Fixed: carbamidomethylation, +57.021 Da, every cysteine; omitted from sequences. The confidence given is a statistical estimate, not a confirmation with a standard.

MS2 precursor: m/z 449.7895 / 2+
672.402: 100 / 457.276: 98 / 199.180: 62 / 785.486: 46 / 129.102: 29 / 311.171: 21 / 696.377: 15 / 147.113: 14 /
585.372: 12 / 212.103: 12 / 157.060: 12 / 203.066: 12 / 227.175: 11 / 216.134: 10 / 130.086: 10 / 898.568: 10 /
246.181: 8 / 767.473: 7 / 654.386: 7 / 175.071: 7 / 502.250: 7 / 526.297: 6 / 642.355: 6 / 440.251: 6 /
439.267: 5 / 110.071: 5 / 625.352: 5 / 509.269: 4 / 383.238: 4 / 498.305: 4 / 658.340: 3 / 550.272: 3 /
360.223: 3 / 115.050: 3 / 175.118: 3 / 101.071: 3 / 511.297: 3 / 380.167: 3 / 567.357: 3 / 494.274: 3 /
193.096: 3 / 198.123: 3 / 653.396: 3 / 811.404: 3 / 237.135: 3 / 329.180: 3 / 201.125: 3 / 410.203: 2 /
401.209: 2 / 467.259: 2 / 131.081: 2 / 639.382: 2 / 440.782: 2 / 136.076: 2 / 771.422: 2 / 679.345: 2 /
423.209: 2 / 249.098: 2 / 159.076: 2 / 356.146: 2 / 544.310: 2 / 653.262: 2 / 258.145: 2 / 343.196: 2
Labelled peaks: y1 147.113; y2 246.181; y3 360.223; y4 457.276; y5 585.372; y6 672.402; y7 785.486; b2 227.175; b6 653.396; y1-H2O 129.102; y1-NH3 130.086; y3-NH3 343.196; y4-H2O 439.267; y4-NH3 440.251; y6-H2O 654.386; y7-H2O 767.473; a2 199.180; precursor-H2O²⁺ 440.782; precursor 898.568; internal SK-H2O 198.123; internal LS 201.125; internal PN 212.103; internal SK 216.134; internal PNV 311.171
Likeliest peptide: LLSKPNVK (0.99)
Formula: C41H75N11O11
Calculated mass: 897.5648 Da
Mass error: -0.3 ppm
Intensity explained: 76%
Observed mass: 897.564 Da

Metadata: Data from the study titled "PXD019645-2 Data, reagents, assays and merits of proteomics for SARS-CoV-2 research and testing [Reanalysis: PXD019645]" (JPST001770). Digested with trypsin. Spectra from Orbitrap Fusion Lumos.